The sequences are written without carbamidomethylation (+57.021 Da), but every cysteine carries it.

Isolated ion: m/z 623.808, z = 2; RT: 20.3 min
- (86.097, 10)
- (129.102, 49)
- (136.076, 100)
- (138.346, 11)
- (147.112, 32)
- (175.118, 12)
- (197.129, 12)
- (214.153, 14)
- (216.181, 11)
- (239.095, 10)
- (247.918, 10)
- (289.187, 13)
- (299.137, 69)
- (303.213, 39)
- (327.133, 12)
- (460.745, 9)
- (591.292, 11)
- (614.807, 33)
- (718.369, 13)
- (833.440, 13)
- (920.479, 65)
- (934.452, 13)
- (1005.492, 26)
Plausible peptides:
1. YYSTNLSDKR - 90%
PTMs: none
Source protein: CHK kinase-like domain-containing protein (A0A7M6UDC8)
Ion assignments: imm L/I (86.097), imm Y (136.076), y1 (175.118), a2 (299.137), y2 (303.213), b2 (327.133), y8(2+) (460.745), y7 (833.440), y8 (920.479)

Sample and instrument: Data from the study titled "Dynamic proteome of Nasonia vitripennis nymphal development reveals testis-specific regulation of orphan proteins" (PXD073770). Origin (species): Nasonia vitripennis. Protein digestion was performed with trypsin. Acquired on Q Exactive HF.